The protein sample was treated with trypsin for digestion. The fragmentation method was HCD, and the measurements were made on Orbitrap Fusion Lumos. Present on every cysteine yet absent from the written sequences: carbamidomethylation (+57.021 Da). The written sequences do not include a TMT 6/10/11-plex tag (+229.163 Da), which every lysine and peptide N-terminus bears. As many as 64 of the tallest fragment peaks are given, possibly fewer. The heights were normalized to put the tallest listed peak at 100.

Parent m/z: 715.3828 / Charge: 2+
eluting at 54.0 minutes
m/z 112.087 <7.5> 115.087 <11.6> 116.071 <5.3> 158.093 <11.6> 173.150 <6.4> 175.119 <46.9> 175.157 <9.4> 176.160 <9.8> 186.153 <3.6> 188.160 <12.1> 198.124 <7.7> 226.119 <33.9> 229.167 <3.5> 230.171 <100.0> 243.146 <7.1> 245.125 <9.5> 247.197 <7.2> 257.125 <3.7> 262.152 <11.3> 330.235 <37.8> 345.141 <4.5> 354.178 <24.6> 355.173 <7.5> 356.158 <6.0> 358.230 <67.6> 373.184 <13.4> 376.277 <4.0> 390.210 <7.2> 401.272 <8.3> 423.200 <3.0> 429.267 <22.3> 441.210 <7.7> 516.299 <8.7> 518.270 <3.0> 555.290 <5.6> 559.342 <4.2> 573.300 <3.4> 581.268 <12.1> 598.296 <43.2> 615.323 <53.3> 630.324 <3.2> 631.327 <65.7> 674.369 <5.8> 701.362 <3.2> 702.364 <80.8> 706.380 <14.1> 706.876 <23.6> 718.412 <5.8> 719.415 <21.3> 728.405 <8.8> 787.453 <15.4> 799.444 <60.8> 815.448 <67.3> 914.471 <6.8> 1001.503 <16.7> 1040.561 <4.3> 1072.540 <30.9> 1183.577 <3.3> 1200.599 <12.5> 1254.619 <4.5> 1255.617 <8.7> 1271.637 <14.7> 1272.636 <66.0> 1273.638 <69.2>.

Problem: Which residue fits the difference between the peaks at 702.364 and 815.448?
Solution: Between the peaks lies a gap of 113.084, matching leucine or isoleucine (L/I), for which the residue mass is 113.084.

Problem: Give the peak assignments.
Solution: 112.087 is Imm-R-NH3, 158.093 is y1-NH3, 175.119 is y1, 198.124 is int. PQ-CO, 226.119 is int. PQ, 230.171 is whole tag, 245.125 is y2-NH3, 257.125 is int. QQ, 262.152 is y2, 330.235 is a1, 345.141 is int. ASDA, 354.178 is int. PQQ, 358.230 is b1, 373.184 is y3-NH3, 390.210 is y3, 401.272 is a2, 429.267 is b2, 441.210 is int. PQQS, 516.299 is b3, 518.270 is y4, 598.296 is y5-NH3, 615.323 is y5, 631.327 is b4, 674.369 is a5, 702.364 is b5, 706.380 is p-H2O^2, 706.876 is p-NH3^2, 728.405 is y6, 787.453 is a6, 799.444 is y7, 815.448 is b6, 914.471 is y8, 1001.503 is y9, 1040.561 is b8, 1072.540 is y10

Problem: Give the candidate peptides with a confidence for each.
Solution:
1) QASDAIPQQSR [99%]

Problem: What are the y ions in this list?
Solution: y1, y2, y3, y4, y5, y6, y7, y8, y9 and y10.

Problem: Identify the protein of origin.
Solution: DNA gyrase subunit A (gyrA, Q31RN3), residues 803 to 813.